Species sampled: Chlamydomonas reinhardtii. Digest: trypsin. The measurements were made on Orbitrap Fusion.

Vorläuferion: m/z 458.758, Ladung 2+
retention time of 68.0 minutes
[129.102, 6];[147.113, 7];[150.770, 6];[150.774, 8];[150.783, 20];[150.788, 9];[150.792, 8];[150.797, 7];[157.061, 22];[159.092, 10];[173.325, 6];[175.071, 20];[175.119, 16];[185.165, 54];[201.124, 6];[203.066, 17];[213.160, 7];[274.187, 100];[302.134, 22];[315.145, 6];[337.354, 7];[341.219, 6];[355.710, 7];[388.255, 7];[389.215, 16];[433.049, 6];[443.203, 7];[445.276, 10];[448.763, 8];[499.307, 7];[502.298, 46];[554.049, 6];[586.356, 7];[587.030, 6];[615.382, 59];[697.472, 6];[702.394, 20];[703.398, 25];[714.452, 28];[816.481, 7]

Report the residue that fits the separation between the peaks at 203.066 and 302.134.
Gap: 99.068 | Match: valine (V) | Residue mass: 99.068

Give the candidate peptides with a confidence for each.
SDVLLDVR (99%)

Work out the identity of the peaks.
175.071 [a(2)], 175.119 [y(1)], 185.165 [int(VL-CO)], 203.066 [b(2)], 213.160 [int(VL)], 274.187 [y(2)], 302.134 [b(3)], 389.215 [y(3)], 502.298 [y(4)], 615.382 [y(5)], 714.452 [y(6)]

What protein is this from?
FAP133 (DIC5, H6UI23), residues 245 to 252.

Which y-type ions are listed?
y1, y2, y3, y4, y5 and y6.

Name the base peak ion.
The ion at m/z 274.187 is y(2), corresponding to the last 2 residues (VR), charge 1+.

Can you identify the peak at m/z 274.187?
The m/z 274.187 peak is y(2), meaning the last 2 residues (VR), charge 1+.